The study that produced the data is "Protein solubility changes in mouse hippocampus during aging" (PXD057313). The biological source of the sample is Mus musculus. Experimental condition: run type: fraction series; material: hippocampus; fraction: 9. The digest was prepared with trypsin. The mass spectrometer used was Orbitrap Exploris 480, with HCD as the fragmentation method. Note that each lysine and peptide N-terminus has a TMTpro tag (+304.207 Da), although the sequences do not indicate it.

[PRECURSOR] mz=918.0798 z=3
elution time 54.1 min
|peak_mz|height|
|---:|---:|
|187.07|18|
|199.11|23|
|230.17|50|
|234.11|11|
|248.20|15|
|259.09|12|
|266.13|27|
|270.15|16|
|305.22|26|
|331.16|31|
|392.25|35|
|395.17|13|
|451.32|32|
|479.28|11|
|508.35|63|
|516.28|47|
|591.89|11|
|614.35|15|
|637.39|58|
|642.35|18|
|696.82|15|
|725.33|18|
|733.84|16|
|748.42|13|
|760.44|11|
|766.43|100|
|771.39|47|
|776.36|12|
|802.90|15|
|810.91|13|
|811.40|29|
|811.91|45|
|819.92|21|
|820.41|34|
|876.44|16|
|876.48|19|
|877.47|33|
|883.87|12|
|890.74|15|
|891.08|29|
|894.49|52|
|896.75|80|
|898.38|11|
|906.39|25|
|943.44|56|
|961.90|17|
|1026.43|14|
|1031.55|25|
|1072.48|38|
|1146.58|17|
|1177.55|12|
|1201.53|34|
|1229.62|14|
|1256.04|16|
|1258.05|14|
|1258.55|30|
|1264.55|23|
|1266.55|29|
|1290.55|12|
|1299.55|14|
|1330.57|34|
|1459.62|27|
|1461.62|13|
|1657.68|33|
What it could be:
  SSYEGDEEEEM(ox)DHQEEGK, 99%
Mods: oxidation on M11
Mass error: +8.2 ppm
Explained intensity: 60%
Cleavages seen: 16 of 17
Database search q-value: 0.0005
Protein match: Ubiquitin carboxyl-terminal hydrolase 4 (Usp4, P35123)
Location: 654-671
Taxon: Mus musculus
Order taken from the database: G5-D6
Peaks accounted for: 187.07 = internal EG | 259.09 = internal EE | 266.13 = internal HQ | 305.22 = tag ion | 392.25 = b1 | 395.17 = internal HQE | 451.32 = y1 | 479.28 = b2 | 508.35 = y2 | 516.28 = y6^2 | 614.35 = a3 | 637.39 = y3 | 642.35 = b3 | 748.42 = y4-H2O | 766.43 = y4 | 771.39 = b4 | 776.36 = y10^2 | 876.48 = y5-H2O | 877.47 = y5-NH3 | 894.49 = y5 | 896.75 = precursor-CH4SO^3 | 943.44 = b6 | 1031.55 = y6 | 1072.48 = b7 | 1146.58 = y7 | 1201.53 = b8 | 1229.62 = y8-CH4SO | 1330.57 = b9 | 1459.62 = b10 | 1657.68 = b12-CH4SO